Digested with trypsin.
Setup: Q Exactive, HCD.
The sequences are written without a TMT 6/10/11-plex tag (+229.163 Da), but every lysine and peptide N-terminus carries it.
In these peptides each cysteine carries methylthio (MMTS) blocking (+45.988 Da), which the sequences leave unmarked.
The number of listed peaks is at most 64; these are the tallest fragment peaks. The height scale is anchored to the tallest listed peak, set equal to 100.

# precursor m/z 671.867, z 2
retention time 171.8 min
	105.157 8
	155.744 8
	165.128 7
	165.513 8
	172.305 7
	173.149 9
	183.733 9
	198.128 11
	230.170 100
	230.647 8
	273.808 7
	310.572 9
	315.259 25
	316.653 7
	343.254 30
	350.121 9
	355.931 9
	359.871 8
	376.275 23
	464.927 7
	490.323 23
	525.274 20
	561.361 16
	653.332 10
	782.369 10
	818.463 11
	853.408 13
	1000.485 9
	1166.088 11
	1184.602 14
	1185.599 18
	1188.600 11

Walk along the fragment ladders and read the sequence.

With a charge of 2+, the precursor at m/z 671.867 amounts to 1341.719 Da as a neutral molecule.

y ladder from the C-terminus, baseline water + proton = 19.018:
y1 376.275: +357.257 = K(+229.16)
y2 525.274: +148.999 = C(+45.99)
y3 653.332: +128.058 = Q
y4 782.369: +129.037 = E
y5 853.408: +71.039 = A
y6 1000.485: +147.077 = F
The whole peptide (MH+) lies 342.24 above the last y ion, matching L/I with the terminal +229.16

b-ion series, N-terminus onward, starting at 1.007 (a proton):
b1 343.254: +342.247 = L/I with the terminal +229.16
b2 490.323: +147.069 = F
b3 561.361: +71.038 = A
b5 818.463: +257.102 = a gap that fits A + W, or E + Q (order open)
What is left from the last b ion to MH+ less water: 506.25 = a gap that fits C(+45.99) + K(+229.16) (order open)

Assigned peptide LFAEQCK, theoretical mass 1341.719 Da. The ladders do not distinguish L from I.

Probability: 0.99
Interpreted peaks: {"376.275": "y1+", "525.274": "y2+", "653.332": "y3+", "782.369": "y4+", "853.408": "y5+", "1000.485": "y6+", "343.254": "b1+", "490.323": "b2+", "561.361": "b3+", "818.463": "b5+", "315.259": "a1+", "230.170": "intact tag"}